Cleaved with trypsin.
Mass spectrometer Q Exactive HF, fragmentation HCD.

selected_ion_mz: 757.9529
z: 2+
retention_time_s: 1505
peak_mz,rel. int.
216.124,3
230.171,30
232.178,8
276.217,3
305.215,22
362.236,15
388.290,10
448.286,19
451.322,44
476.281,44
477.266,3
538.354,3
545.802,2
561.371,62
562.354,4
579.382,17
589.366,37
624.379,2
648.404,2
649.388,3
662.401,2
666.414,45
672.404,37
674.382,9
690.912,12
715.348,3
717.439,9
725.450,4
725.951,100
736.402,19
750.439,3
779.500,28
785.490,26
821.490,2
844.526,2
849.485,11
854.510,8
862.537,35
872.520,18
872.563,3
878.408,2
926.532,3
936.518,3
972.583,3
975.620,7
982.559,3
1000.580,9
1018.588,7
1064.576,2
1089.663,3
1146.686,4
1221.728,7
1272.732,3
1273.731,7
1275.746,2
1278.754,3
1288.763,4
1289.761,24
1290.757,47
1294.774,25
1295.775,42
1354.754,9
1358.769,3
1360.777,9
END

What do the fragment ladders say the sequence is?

With a charge of 2+, the precursor at m/z 757.9529 amounts to 1513.891 Da as a neutral molecule.

y series, read from the C-terminus, starting from water plus a proton (19.018):
y1 451.322: +432.304 = K(+304.21)
y2 579.382: +128.060 = Q
y3 666.414: +87.032 = S
y4 779.500: +113.086 = L/I
y5 926.532: +147.032 = M(+15.99)
From the final y ion to the whole peptide (MH+): 588.37 = possibly Q + R, after taking off the terminal +304.21 (order not shown)

b series, reading in from the N-terminus, initial value a proton (1.007):
b1 362.236: +361.229 = G with the terminal +304.21
b2 476.281: +114.045 = N
b3 589.366: +113.085 = L/I
b4 736.402: +147.036 = M(+15.99)
b5 849.485: +113.083 = L/I
b6 936.518: +87.033 = S
b7 1064.576: +128.058 = Q
Between the last b ion and the whole peptide (MH+ - H2O): 432.31 = K(+304.21)

The matching sequence is [TMTpro]-GNIM[Oxidation]LSQK[TMTpro], which has a calculated mass of 1513.878 Da. The masses do not tell L from I, so that choice is not read from the ladders.

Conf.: 0.99
Ion assignments: 305.22 tag ion, 362.24 b_1, 448.29 a_2, 451.32 y_1, 476.28 b_2, 561.37 a_3, 562.35 y_2-NH3, 579.38 y_2, 589.37 b_3, 648.40 y_3-H2O, 649.39 y_3-NH3, 666.41 y_3, 672.40 b_4-CH4SO, 725.95 precursor-CH4SO 2+, 736.40 b_4, 779.50 y_4, 785.49 b_5-CH4SO, 821.49 a_5, 849.49 b_5, 862.54 y_5-CH4SO, 872.52 b_6-CH4SO, 926.53 y_5, 936.52 b_6, 975.62 y_6-CH4SO, 1000.58 b_7-CH4SO, 1064.58 b_7, 1089.66 y_7-CH4SO